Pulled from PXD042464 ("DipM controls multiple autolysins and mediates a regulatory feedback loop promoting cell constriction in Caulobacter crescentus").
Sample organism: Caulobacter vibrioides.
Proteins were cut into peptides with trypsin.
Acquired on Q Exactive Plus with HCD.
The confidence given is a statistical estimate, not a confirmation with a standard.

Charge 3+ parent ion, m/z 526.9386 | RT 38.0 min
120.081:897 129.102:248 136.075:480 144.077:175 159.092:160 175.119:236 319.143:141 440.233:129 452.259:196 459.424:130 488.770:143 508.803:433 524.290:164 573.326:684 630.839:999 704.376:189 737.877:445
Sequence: NGFDELYGARPLAR - very likely, 90%
Calculated mass: 1577.7950 Da | Explained intensity: 76% | Bond coverage: 6 of 13 | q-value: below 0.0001 | Organism: Caulobacter vibrioides | Residues the ladder does not order: N1-G2, Y7-A13
Ions assigned: 120.081 = immonium F, 136.075 = immonium Y, 144.077 = a2+, 175.119 = y1+, 319.143 = b3+, 452.259 = y8++, 508.803 = y9++, 573.326 = y10++, 630.839 = y11++, 704.376 = y12++